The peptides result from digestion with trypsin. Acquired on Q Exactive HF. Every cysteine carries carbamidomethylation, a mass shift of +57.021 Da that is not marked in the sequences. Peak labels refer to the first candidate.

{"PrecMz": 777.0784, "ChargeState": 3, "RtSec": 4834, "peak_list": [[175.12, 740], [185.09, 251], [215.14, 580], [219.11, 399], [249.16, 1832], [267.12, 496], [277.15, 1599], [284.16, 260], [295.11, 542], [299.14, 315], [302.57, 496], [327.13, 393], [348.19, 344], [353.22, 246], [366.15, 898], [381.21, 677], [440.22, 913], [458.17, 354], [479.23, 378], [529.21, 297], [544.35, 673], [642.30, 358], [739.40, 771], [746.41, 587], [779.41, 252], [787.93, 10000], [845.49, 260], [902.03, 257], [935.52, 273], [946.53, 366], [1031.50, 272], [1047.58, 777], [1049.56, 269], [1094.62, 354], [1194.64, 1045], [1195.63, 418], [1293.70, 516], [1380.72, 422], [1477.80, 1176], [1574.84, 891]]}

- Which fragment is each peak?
  175.12  y1
185.09  internal PS
249.16  a2
267.12  internal YM-CO
277.15  b2
284.16  internal PSV
295.11  internal YM
299.14  internal YY-CO
327.13  internal YY
348.19  internal VFT
366.15  internal YMA
381.21  internal PPSV
440.22  b3
479.23  internal YMAL
529.21  internal YYMA
544.35  y4
642.30  b5
739.40  y13^2+
746.41  y6
779.41  y14-NH3^2+
787.93  y14^2+
845.49  y7
946.53  y8
1047.58  y9
1194.64  y10
1293.70  y11
1477.80  y13
1574.84  y14

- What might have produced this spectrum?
  IYYMALPPSVFTTVSDQLKR
Conf.: 0.99

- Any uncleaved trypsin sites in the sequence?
  1, after K19.

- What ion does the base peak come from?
  The ion observed at m/z 787.93 is y14^2+. It represents the last 14 residues (PPSVFTTVSDQLKR), charge 2+.

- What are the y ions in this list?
  y1, y4, y6, y7, y8, y9, y10, y11, y13 and y14.